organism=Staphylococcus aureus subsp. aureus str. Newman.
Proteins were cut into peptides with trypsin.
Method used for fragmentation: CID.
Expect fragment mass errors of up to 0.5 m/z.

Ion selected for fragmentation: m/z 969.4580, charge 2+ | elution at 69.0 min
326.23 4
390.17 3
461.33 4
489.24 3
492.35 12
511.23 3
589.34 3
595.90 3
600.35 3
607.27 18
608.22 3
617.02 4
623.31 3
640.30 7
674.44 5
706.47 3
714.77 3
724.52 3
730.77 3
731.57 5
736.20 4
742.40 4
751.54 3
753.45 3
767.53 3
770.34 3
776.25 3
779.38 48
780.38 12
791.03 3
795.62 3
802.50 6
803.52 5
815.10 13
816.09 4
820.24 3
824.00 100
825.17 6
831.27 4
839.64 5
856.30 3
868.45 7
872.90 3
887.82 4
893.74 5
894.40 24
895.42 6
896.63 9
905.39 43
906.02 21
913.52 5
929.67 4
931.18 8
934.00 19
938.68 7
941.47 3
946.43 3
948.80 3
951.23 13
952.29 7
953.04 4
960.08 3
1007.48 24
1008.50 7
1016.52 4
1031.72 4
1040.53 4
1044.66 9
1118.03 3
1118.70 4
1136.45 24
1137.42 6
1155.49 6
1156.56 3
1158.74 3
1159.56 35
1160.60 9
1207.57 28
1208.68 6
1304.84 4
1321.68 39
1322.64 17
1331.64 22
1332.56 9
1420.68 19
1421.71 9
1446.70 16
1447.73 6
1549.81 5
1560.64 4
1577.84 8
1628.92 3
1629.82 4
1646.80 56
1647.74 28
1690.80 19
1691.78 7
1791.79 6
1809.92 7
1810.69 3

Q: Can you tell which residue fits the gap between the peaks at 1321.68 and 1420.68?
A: It works out to 99.00, which fits valine (V) (residue mass 99.07).

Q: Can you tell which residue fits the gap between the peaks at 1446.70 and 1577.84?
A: The separation is 131.14, consistent with methionine (M) at residue mass 131.04.

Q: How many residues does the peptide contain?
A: Peptide length = 17 residues.

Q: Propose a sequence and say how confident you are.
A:
  KYPEVNAEIDGDDMITK (confidence 0.99)

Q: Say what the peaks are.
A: 492.35 is y4, 607.27 is y5, 779.38 is y7, 894.40 is y8, 1007.48 is y9, 1136.45 is y10, 1207.57 is y11, 1321.68 is y12, 1420.68 is y13, 1549.81 is y14, 1646.80 is y15, 824.00 is y15(2+), 1809.92 is y16, 905.39 is y16(2+), 802.50 is b7, 1044.66 is b9, 1159.56 is b10, 1331.64 is b12, 1446.70 is b13, 1577.84 is b14, 1690.80 is b15, 1629.82 is y15-NH3, 815.10 is y15-H2O(2+), 600.35 is b5-NH3, 913.52 is b8-H2O, 1560.64 is b14-NH3, 1016.52 is a9, 896.63 is b16(2+) or y16-H2O(2+), 608.22 is y5 M+1, 780.38 is y7 M+1, 895.42 is y8 M+1, 1008.50 is y9 M+1, 1137.42 is y10 M+1, 1160.60 is b10 M+1, 1208.68 is y11 M+1, 1322.64 is y12 M+1, 1332.56 is b12 M+1, 1421.71 is y13 M+1, 1447.73 is b13 M+1, 1647.74 is y15 M+1, 1691.78 is b15 M+1

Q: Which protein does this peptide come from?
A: Dihydrolipoyllysine-residue succinyltransferase component of 2-oxoglutarate dehydrogenase complex (odhB, Q99U75), residues 264 to 280.